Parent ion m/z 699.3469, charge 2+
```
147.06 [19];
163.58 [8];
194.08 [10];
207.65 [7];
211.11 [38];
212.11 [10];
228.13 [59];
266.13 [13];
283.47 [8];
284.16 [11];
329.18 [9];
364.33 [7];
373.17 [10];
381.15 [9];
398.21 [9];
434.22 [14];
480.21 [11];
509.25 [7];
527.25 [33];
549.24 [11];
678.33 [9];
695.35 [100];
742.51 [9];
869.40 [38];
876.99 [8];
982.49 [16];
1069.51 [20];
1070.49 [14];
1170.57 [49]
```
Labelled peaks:
ion	m/z
y4	527.25
y6	695.35
y7	869.40
y8	982.49
y9	1069.51
y10	1170.57
b2	228.13
b3	329.18
y3-NH3	373.17
y4-H2O	509.25
y6-NH3	678.33
b2-NH3	211.11
b4-H2O	398.21
int HQ	266.13
int HQD	381.15
int PAHQ	434.22
int PAHQD	549.24
Best candidate: VQTSLC[Propionamide]PAHQDK
ID confidence: fairly confident
Modified residues: propionamide on C6
Calculated mass: 1396.6769 Da
Share of listed intensity explained: 78%
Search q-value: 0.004
Residues whose order the peaks leave open: V1-Q2, P7-A8, H9-K12

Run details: The biological source of the sample is Homo sapiens. The sample: material: spermatozoa; clinical group: healthy normozoospermic fertile. Proteolysis was carried out with trypsin. Measured on Q Exactive HF.